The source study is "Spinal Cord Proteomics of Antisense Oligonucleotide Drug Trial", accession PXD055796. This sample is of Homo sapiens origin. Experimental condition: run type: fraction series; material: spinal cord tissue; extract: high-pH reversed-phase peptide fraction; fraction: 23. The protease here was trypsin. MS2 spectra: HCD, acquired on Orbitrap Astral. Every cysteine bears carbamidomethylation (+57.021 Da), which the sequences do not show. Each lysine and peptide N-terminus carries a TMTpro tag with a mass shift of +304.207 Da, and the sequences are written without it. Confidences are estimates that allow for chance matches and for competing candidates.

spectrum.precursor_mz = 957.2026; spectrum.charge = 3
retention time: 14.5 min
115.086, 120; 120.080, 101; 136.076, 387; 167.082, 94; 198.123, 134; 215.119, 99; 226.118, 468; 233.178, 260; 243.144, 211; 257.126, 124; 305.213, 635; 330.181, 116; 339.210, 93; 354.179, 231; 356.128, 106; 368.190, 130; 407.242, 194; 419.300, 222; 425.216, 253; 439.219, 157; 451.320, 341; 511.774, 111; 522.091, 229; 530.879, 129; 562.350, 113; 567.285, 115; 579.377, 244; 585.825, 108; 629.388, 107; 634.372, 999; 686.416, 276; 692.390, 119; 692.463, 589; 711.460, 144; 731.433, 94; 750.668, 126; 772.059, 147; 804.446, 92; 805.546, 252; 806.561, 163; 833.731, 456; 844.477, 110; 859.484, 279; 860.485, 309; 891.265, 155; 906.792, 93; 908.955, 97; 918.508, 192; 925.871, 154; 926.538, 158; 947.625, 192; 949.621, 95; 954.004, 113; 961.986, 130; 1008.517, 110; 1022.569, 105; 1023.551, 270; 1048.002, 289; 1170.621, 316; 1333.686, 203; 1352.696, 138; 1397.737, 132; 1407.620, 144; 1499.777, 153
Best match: ITDPQYFLDTPQQAAAILQK (0.99)
Modified residues: only the fixed ones
Formula: C119[13C]14H211N27[15N]4O38
Calculated mass: 2868.5882 Da
Precursor error: -0.8 ppm
Intensity explained: 40%
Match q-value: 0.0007
Taxon: Homo sapiens
Residues the ladder does not order: I1-D3, Y6-D9, P11-A14
Identified fragments:
115.086, 120 "none"; 120.080, 101 "imm. F"; 136.076, 387 "imm. Y"; 167.082, 94 "none"; 198.123, 134 "none"; 215.119, 99 "none"; 226.118, 468 "none"; 233.178, 260 "none"; 243.144, 211 "none"; 257.126, 124 "none"; 305.213, 635 "intact tag"; 330.181, 116 "none"; 339.210, 93 "none"; 354.179, 231 "int. PQQ"; 356.128, 106 "none"; 368.190, 130 "none"; 407.242, 194 "none"; 419.300, 222 "none"; 425.216, 253 "int. PQQA"; 439.219, 157 "none"; 451.320, 341 "y1"; 511.774, 111 "none"; 522.091, 229 "none"; 530.879, 129 "none"; 562.350, 113 "y2-17"; 567.285, 115 "int. PQQAAA"; 579.377, 244 "y2"; 585.825, 108 "none"; 629.388, 107 "none"; 634.372, 999 "b3"; 686.416, 276 "y10(2+)"; 692.390, 119 "none"; 692.463, 589 "y3"; 711.460, 144 "none"; 731.433, 94 "b4"; 750.668, 126 "none"; 772.059, 147 "none"; 804.446, 92 "none"; 805.546, 252 "y4"; 806.561, 163 "none"; 833.731, 456 "none"; 844.477, 110 "none"; 859.484, 279 "b5"; 860.485, 309 "none"; 891.265, 155 "none"; 906.792, 93 "none"; 908.955, 97 "none"; 918.508, 192 "none"; 925.871, 154 "none"; 926.538, 158 "none"; 947.625, 192 "y6"; 949.621, 95 "none"; 954.004, 113 "none"; 961.986, 130 "none"; 1008.517, 110 "none"; 1022.569, 105 "none"; 1023.551, 270 "none"; 1048.002, 289 "none"; 1170.621, 316 "none"; 1333.686, 203 "none"; 1352.696, 138 "none"; 1397.737, 132 "b9"; 1407.620, 144 "none"; 1499.777, 153 "none"